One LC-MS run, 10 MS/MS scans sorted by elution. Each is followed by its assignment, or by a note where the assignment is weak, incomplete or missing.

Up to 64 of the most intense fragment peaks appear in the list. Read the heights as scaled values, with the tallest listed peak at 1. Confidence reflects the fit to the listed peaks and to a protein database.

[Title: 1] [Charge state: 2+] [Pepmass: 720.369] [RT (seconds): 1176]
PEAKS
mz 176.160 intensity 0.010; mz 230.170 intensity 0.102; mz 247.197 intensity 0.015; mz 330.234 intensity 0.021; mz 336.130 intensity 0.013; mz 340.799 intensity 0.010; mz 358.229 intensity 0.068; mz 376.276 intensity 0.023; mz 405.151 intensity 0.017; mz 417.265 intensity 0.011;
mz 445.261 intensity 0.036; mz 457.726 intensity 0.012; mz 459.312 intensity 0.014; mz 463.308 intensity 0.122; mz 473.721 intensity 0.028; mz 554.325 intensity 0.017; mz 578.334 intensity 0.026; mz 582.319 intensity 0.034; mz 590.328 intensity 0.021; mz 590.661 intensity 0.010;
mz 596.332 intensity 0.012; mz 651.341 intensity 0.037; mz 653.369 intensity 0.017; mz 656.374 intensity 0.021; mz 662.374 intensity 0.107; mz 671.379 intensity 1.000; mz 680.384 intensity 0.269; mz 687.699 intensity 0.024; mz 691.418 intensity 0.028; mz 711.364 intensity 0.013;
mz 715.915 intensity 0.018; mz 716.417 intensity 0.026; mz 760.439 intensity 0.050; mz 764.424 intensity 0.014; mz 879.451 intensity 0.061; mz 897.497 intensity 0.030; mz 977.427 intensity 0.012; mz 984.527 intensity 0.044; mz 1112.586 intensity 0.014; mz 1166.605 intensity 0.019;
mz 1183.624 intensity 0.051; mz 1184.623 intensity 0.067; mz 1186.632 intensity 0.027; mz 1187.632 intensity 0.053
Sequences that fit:
1. (tmt)-QSHS(ph)LDSK(tmt) (confidence 99%)
Identified fragments:
* 671.379 = precursor-H3PO4++
* 463.308 = y2
* 230.170 = tag ion
* 358.229 = b1
* 879.451 = b6-H3PO4
* 760.439 = y5-H3PO4
* 984.527 = y7-H3PO4
* 651.341 = b4-H3PO4
* 445.261 = b2
* 582.319 = b3
* 897.497 = y6-H3PO4
* 691.418 = y4
* 578.334 = y3
* 376.276 = y1
* 330.234 = a1
* 554.325 = a3
* 764.424 = b5-H3PO4
* 711.364 = precursor-H2O++
* 977.427 = b6
* 417.265 = a2

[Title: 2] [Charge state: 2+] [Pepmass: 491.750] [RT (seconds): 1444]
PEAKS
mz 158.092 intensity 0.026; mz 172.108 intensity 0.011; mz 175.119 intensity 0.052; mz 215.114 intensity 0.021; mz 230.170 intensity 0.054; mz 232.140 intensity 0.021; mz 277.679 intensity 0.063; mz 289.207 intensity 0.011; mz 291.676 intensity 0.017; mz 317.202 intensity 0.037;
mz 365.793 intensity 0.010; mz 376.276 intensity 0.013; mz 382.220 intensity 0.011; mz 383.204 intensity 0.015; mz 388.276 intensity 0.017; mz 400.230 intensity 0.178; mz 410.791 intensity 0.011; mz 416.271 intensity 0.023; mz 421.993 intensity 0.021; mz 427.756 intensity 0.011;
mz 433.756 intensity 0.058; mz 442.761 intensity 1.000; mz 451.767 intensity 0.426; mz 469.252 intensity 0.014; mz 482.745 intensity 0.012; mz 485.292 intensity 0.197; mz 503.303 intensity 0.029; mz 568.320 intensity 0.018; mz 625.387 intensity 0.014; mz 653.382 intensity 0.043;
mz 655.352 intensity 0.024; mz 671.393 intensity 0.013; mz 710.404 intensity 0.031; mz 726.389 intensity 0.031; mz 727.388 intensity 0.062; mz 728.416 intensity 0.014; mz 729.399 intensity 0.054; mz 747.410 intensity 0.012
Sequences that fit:
1. (tmt)-SVS(ph)PAGR (confidence 99%)
Identified fragments:
* 442.761 = precursor-H3PO4++
* 485.292 = b3-H3PO4
* 400.230 = y4
* 230.170 = tag ion
* 175.119 = y1
* 653.382 = b5-H3PO4
* 317.202 = b1
* 710.404 = b6-H3PO4
* 158.092 = y1-NH3
* 416.271 = b2
* 232.140 = y2
* 215.114 = y2-NH3
* 568.320 = y6-H3PO4
* 388.276 = a2
* 383.204 = y4-NH3
* 469.252 = y5-H3PO4
* 482.745 = precursor-H2O++
* 382.220 = y4-H2O
* 289.207 = a1

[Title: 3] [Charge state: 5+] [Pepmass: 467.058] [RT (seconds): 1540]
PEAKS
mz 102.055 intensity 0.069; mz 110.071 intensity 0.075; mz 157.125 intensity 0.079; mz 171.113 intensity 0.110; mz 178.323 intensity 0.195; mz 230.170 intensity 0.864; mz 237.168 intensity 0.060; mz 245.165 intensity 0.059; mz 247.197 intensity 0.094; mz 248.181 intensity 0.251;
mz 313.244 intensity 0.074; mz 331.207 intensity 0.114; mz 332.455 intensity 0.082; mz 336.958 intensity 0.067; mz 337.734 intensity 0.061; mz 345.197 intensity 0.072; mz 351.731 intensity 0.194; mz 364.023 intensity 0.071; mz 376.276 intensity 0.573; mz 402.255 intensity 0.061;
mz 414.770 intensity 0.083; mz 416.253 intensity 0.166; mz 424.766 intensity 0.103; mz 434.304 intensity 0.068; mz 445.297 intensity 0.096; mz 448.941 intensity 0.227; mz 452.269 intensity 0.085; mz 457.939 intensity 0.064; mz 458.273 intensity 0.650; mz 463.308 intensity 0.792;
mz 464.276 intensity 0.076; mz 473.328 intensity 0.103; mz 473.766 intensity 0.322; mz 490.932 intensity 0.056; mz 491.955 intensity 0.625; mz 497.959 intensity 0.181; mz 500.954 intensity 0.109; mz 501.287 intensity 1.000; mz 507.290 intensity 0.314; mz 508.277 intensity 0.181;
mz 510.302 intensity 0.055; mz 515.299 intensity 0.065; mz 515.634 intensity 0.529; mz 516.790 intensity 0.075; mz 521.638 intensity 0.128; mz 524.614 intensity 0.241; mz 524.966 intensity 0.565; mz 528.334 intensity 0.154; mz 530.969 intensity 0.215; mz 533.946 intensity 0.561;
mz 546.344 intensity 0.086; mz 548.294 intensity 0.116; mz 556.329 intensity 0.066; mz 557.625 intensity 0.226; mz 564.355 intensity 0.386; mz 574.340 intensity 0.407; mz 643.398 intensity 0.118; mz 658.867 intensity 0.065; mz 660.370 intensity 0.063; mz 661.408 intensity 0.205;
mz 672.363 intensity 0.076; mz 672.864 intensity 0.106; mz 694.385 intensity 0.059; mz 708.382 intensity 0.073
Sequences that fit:
1. (tmt)-DK(tmt)EDS(ph)K(tmt)EAPTSK(tmt) (confidence 99%)
Identified fragments:
* 230.170 = tag ion
* 463.308 = y2
* 376.276 = y1
* 533.946 = b7+++
* 564.355 = y3
* 473.766 = b4++
* 557.625 = b8+++
* 661.408 = y4
* 351.731 = b2++
* 508.277 = b5-H3PO4++
* 416.253 = b3++
* 643.398 = y4-H2O
* 331.207 = y4++
* 445.297 = y2-H2O
* 546.344 = y3-H2O
* 345.197 = b1
* 102.055 = imm. E
* 490.932 = b6+++

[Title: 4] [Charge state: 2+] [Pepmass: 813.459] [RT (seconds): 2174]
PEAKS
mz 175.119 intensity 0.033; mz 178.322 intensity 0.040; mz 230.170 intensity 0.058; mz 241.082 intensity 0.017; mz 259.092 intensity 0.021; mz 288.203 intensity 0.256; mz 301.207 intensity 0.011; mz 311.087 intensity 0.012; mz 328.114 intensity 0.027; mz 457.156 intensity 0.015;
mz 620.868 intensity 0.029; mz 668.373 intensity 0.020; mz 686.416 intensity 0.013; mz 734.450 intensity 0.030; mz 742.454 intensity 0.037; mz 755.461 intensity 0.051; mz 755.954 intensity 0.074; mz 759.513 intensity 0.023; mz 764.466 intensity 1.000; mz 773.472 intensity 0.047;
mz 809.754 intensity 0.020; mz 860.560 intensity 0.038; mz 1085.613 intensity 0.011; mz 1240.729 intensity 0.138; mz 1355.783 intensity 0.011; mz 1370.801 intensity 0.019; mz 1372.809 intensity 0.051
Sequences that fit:
1. (tmt)-ATK(tmt)TPVS(ph)DLR (confidence 98%)
Identified fragments:
* 764.466 = precursor-H3PO4++
* 288.203 = y2
* 1240.729 = b8-H3PO4
* 230.170 = tag ion
* 860.560 = b4
* 175.119 = y1
* 620.868 = b8-H3PO4++
* 759.513 = b3
* 668.373 = y6-H3PO4
* 301.207 = b1

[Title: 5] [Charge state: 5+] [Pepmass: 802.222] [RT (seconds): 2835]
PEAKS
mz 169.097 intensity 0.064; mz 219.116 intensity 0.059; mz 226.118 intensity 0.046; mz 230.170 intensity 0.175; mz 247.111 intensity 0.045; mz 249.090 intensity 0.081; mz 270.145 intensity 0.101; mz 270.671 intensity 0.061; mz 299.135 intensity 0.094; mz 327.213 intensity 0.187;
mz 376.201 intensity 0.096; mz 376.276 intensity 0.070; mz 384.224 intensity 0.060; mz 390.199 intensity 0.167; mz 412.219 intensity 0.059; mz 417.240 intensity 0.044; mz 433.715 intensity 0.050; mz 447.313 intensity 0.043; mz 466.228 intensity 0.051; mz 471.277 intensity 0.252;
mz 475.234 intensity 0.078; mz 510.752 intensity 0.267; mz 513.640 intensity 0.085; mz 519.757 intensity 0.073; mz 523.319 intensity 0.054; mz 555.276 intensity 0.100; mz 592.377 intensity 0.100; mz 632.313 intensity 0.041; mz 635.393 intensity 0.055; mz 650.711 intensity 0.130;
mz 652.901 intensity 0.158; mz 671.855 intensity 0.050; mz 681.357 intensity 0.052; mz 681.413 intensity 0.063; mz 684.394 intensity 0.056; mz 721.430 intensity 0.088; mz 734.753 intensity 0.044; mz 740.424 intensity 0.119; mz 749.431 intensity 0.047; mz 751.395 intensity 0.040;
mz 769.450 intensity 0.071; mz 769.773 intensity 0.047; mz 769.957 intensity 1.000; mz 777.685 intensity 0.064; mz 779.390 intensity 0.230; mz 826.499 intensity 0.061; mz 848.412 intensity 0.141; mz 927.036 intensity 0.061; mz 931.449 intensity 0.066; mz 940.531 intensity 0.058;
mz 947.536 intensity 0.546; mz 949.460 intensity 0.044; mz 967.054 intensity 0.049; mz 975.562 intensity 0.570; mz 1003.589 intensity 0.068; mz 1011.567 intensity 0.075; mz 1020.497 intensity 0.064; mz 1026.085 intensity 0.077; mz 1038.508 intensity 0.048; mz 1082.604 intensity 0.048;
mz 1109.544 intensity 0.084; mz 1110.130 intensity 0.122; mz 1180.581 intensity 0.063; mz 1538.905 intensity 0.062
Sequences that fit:
1. (tmt)-TAS(ph)PLSTAAATM(ox)VSSSPATPSNIPHK(tmt)PSQSTAK(tmt) (confidence 90%)
2. (tmt)-T(ph)ASPLSTAAATM(ox)VSSSPATPSNIPHK(tmt)PSQSTAK(tmt) (confidence 5%)
Identified fragments for the leading candidate:
* 769.957 = y10++
* 975.562 = y14++
* 947.536 = y7
* 471.277 = b3-H3PO4
* 779.390 = b5
* 230.170 = tag ion
* 652.901 = y8++
* 848.412 = b6-H2O
* 650.711 = y14+++
* 1110.130 = y17++
* 740.424 = y17+++
* 270.145 = PAT internal
* 592.377 = PHK(tmt) internal
* 299.135 = PSN internal
* 721.430 = y9++
* 513.640 = y10+++
* 1109.544 = b9
* 249.090 = TM(ox) internal
* 1026.085 = y15++
* 1011.567 = b9-H3PO4
* 376.276 = y1
* 169.097 = PA internal
* 1020.497 = b8-H2O
* 1180.581 = b10
* 681.413 = b5-H3PO4
* 1538.905 = y10
* 927.036 = y13++
* 826.499 = y11++
* 412.219 = PSNI internal
* 219.116 = M(ox)V-CO internal
* 940.531 = b8-H3PO4
* 684.394 = y15+++
* 635.393 = y4
* 967.054 = y14-NH3++
* 1038.508 = b8
* 1082.604 = b10-H3PO4
* 247.111 = M(ox)V internal
* 949.460 = b7-H2O
* 447.313 = y2
* 751.395 = a5

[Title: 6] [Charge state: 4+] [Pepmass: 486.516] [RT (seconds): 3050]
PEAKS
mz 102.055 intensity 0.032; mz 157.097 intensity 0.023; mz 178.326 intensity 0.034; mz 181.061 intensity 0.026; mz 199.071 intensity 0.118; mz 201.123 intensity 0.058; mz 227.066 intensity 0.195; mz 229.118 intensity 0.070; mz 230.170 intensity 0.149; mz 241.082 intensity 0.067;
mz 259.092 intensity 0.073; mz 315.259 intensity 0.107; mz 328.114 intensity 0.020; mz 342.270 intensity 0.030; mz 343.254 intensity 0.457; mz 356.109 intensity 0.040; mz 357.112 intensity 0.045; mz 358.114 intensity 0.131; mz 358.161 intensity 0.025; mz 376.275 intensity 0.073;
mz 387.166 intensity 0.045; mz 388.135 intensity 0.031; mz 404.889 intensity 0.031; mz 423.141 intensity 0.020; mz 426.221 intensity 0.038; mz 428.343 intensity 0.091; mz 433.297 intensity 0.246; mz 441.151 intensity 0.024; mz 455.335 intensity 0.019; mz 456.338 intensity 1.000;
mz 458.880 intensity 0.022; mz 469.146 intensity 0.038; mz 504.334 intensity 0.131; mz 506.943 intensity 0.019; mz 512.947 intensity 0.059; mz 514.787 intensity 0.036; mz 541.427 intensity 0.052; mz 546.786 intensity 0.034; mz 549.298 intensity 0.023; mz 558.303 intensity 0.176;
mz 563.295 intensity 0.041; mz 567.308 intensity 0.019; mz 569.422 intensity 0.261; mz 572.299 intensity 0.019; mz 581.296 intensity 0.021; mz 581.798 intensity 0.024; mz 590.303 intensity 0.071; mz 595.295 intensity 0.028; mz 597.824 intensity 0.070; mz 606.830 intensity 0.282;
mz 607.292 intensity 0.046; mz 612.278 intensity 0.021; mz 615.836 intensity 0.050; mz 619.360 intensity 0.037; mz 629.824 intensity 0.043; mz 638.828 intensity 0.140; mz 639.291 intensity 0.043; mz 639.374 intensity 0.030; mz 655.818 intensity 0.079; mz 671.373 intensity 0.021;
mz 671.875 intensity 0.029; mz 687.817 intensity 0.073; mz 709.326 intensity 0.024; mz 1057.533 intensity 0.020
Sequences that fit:
1. (tmt)-LLIPSTRM(ox)S(ph)DAGK(tmt) (confidence 55%)
2. (tmt)-LLIPST(ph)RM(ox)SDAGK(tmt) (confidence 40%)
3. (tmt)-LLIPS(ph)TRM(ox)SDAGK(tmt) (confidence 5%)
Identified fragments for the leading candidate:
* 456.338 = b2
* 343.254 = b1
* 569.422 = b3
* 433.297 = y2
* 230.170 = tag ion
* 638.828 = y10-H3PO4++
* 504.334 = y3
* 315.259 = a1
* 428.343 = a2
* 655.818 = y10-CH4SO++
* 376.275 = y1
* 687.817 = y10++
* 590.303 = y9-H3PO4++
* 541.427 = a3
* 607.292 = y9-CH4SO++
* 639.291 = y9++
* 619.360 = y4
* 546.786 = y8-H3PO4++
* 671.875 = b10-H3PO4++ isotope
* 458.880 = y10+++
* 671.373 = b10-H3PO4++

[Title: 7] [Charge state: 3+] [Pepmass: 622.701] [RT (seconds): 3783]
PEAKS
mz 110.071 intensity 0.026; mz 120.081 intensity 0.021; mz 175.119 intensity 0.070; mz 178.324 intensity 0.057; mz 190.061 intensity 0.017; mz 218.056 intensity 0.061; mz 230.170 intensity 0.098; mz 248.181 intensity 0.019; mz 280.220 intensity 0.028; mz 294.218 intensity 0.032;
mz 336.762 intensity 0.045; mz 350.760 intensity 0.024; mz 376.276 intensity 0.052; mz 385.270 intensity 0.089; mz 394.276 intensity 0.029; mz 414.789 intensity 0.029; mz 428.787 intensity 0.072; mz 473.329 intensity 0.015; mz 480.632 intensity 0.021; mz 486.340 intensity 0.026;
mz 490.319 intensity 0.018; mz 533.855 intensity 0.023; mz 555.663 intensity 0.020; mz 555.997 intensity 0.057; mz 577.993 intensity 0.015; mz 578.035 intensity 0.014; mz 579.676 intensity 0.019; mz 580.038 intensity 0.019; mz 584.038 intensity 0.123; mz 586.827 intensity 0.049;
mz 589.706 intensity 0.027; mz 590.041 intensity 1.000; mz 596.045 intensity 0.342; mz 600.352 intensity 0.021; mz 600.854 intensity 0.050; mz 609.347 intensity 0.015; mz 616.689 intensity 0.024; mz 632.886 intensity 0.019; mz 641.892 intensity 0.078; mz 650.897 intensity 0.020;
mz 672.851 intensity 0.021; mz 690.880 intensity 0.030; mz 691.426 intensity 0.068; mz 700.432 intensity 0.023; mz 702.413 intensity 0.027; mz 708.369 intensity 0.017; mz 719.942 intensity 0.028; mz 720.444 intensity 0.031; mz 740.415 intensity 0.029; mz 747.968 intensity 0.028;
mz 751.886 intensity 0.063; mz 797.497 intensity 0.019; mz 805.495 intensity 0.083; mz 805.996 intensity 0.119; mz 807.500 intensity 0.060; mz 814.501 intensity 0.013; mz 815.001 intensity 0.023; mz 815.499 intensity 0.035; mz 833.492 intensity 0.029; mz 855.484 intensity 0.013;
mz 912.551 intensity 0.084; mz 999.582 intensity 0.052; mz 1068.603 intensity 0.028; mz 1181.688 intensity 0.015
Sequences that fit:
1. (tmt)-K(tmt)LS(ph)SPLSEVIVR (confidence 85%)
2. (tmt)-K(tmt)LSS(ph)PLSEVIVR (confidence 15%)
Identified fragments for the leading candidate:
* 590.041 = precursor-H3PO4+++
* 230.170 = tag ion
* 385.270 = b3-H3PO4++
* 912.551 = y8
* 641.892 = b8-H3PO4++
* 428.787 = b4-H3PO4++
* 175.119 = y1
* 691.426 = b9-H3PO4++
* 999.582 = y9
* 815.499 = y7
* 294.218 = b1++
* 690.880 = b8++
* 740.415 = b9++
* 747.968 = b10-H3PO4++
* 1068.603 = y10-H3PO4
* 702.413 = y6
* 486.340 = y4
* 350.760 = b2++
* 533.855 = b6-H3PO4++
* 1181.688 = y11-H3PO4

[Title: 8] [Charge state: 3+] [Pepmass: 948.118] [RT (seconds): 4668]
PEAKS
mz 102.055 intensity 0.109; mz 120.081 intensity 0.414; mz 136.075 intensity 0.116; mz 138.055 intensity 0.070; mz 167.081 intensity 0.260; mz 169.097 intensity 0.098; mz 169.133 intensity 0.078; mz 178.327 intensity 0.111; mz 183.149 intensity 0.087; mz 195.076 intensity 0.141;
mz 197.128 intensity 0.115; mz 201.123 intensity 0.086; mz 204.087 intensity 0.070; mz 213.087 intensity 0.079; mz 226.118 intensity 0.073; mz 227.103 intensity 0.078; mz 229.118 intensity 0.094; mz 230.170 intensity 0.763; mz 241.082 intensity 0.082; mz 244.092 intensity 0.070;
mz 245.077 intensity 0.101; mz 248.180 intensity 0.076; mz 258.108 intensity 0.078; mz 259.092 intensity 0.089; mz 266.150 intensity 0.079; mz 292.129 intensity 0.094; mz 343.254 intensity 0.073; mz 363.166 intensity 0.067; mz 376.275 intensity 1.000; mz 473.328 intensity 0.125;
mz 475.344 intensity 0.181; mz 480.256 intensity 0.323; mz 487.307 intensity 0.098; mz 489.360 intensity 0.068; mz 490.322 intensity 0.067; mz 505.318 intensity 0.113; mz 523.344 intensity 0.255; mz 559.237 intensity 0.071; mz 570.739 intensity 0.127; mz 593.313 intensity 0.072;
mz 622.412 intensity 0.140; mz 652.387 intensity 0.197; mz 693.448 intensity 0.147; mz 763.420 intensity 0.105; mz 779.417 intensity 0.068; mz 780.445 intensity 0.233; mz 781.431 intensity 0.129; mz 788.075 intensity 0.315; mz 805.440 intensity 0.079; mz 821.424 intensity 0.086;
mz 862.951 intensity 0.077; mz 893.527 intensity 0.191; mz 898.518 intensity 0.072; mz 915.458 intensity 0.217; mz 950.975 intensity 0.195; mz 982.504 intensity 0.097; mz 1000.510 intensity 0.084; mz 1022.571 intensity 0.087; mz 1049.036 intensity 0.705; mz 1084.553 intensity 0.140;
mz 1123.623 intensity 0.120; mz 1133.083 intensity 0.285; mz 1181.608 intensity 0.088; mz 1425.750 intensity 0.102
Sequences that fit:
1. (ac)-SS(ph)PSPPAPVAC(mmts)AAISASEK(tmt)VDGFTR (confidence 35%)
2. (ac)-SSPS(ph)PPAPVAC(mmts)AAISASEK(tmt)VDGFTR (confidence 35%)
3. (ac)-S(ph)SPSPPAPVAC(mmts)AAISASEK(tmt)VDGFTR (confidence 15%)
Identified fragments for the leading candidate:
* 230.170 = tag ion
* 1049.036 = y18++
* 120.081 = imm. F
* 480.256 = y4
* 1133.083 = y20++
* 915.458 = y15++
* 950.975 = y16++
* 1084.553 = y19++
* 102.055 = a1
* 1425.750 = y11
* 1181.608 = y21++
* 1000.510 = y17++
* 266.150 = PPA internal
* 805.440 = y13++
* 559.237 = PVAC(mmts)AA internal

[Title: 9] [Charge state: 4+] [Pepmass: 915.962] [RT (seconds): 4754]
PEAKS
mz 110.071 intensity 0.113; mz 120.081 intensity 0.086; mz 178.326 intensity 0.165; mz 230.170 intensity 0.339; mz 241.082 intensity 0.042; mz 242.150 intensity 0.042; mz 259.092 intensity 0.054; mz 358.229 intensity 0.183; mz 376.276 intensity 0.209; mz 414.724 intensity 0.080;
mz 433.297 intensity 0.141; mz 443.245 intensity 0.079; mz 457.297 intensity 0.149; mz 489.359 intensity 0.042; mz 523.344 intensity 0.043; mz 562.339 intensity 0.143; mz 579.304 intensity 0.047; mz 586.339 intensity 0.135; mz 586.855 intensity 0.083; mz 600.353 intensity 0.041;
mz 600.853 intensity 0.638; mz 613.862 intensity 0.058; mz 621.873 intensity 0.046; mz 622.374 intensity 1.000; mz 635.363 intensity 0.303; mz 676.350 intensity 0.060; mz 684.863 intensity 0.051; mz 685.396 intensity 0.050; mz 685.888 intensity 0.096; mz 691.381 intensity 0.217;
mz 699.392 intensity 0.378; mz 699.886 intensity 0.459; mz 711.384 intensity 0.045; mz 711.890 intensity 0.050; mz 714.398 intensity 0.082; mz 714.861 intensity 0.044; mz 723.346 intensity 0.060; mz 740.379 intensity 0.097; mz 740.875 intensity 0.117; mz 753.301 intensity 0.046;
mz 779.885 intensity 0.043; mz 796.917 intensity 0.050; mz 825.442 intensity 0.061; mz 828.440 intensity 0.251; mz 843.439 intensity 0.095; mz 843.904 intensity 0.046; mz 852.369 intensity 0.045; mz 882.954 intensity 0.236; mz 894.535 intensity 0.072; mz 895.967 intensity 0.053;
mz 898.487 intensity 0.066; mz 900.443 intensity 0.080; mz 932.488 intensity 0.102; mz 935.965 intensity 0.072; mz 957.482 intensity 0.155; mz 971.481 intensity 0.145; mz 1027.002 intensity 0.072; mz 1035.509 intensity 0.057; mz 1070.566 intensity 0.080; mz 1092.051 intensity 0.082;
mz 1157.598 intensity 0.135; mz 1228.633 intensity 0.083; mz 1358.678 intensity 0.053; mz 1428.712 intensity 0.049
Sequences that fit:
1. (tmt)-QVEQEK(tmt)C(mmts)ELQAALEEAEASLEHEEGK(tmt) (confidence 50%)
2. (tmt)-QVEQEK(tmt)C(mmts)EIQAALEEAEASLEHEEGK(tmt) (confidence 50%)
Identified fragments for the leading candidate:
* 600.853 = b6++
* 230.170 = tag ion
* 828.440 = y5
* 691.381 = y4
* 376.276 = y1
* 358.229 = b1
* 957.482 = y6
* 457.297 = b2
* 971.481 = y16++
* 562.339 = y3
* 433.297 = y2
* 1157.598 = y8
* 586.339 = b3
* 110.071 = imm. H
* 843.439 = b5
* 1228.633 = y9
* 1092.051 = y18++
* 714.398 = b4
* 1070.566 = y7
* 900.443 = y14++
* 414.724 = y5++
* 1027.002 = y17-NH3++
* 935.965 = y15++
* 1035.509 = y17++
* 259.092 = EE internal
* 895.967 = b11++
* 1428.712 = y11
* 579.304 = y8++
* 843.904 = y13++
* 714.861 = y11++
* 241.082 = EE-H2O internal
* 242.150 = LQ internal

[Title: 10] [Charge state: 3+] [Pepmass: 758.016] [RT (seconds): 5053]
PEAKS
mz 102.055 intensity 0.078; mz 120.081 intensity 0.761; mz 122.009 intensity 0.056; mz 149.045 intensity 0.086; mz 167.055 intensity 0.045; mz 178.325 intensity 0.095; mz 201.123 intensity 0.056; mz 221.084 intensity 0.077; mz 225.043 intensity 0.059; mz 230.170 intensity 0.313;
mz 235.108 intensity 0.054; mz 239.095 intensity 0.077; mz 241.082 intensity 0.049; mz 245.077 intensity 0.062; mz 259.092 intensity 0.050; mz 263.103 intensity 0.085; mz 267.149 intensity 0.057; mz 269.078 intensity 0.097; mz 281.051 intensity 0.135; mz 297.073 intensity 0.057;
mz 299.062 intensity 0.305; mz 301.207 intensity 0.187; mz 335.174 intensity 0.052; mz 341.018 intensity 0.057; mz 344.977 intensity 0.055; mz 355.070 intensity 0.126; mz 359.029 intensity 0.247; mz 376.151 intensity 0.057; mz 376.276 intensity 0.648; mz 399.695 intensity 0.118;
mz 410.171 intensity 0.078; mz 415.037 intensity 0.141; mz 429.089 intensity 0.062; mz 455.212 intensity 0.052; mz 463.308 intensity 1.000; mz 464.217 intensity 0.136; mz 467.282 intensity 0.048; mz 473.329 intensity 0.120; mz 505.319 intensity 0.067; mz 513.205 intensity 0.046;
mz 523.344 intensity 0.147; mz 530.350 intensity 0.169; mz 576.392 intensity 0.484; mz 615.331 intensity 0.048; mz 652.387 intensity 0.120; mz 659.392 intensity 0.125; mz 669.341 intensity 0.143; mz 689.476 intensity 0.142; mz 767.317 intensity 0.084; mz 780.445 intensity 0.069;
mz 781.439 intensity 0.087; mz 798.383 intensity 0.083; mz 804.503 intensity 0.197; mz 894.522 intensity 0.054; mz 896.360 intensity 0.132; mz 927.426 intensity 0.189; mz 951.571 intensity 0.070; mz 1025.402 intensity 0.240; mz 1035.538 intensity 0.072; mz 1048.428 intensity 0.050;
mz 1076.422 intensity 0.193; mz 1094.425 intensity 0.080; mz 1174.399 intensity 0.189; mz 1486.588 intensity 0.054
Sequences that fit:
1. (tmt)-APS(ph)SDEEC(mmts)FFDLLSK(tmt) (confidence 75%)
2. (tmt)-APSS(ph)DEEC(mmts)FFDLLSK(tmt) (confidence 20%)
Identified fragments for the leading candidate:
* 463.308 = y2
* 120.081 = imm. F
* 376.276 = y1
* 576.392 = y3
* 230.170 = tag ion
* 1025.402 = b7
* 804.503 = y5
* 1076.422 = b8-H3PO4
* 1174.399 = b8
* 927.426 = b7-H3PO4
* 301.207 = b1
* 669.341 = b5-H3PO4
* 689.476 = y4
* 896.360 = b6
* 269.078 = C(mmts)F-CO internal
* 263.103 = FD internal
* 767.317 = b5
* 798.383 = b6-H3PO4
* 102.055 = imm. E
* 410.171 = FFD internal
* 951.571 = y6
* 245.077 = DE internal
* 297.073 = C(mmts)F internal
* 201.123 = LS internal
* 235.108 = FD-CO internal
* 259.092 = EE internal
* 241.082 = EE-H2O internal
* 467.282 = b3-H3PO4

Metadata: Sample origin: Mus musculus. Sample details: strain: C57BL/6J; material: quadriceps muscle; extract: TiO2 phosphopeptide enrichment (acetyl-lysine flow-through); sex: male; mixed groups: young, aged, aged + Corylin, pooled reference. The peptides come from proteins digested with trypsin. What were the spectra measured on? Orbitrap Fusion Lumos.